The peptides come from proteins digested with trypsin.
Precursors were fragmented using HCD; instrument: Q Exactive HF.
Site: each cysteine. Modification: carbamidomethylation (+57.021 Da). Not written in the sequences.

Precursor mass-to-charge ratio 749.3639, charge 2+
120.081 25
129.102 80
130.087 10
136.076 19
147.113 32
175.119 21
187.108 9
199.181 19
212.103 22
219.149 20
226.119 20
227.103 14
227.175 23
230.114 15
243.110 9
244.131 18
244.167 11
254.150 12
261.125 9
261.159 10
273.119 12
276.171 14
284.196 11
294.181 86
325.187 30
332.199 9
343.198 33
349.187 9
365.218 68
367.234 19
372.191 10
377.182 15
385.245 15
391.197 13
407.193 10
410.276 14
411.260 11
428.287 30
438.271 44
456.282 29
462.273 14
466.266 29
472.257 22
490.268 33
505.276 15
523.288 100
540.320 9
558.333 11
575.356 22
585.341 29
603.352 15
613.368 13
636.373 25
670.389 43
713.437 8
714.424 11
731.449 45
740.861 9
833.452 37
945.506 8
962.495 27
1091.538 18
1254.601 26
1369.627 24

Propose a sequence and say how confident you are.
KDYEEYGPEIVR
Chance of being right: 99%
Close rivals: nothing close

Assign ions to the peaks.
136.076	imm Y
175.119	y(1)
226.119	b(2)-H2O
227.103	b(2)-NH3
244.131	b(2)
407.193	b(3)
613.368	y(5)
670.389	y(6)
833.452	y(7)
962.495	y(8)
1091.538	y(9)
1254.601	y(10)
1369.627	y(11)

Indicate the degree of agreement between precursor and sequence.
theoretical_mz=749.3646; error=-1.0 ppm.

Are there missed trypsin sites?
Cleavage was missed after K1, for a total of 1.

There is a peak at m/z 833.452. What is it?
m/z 833.452 = y(7); the last 7 residues (YGPEIVR), charge 1+.

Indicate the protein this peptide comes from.
Actin-related protein 3 (ARP3, P47117), residues 430 to 441.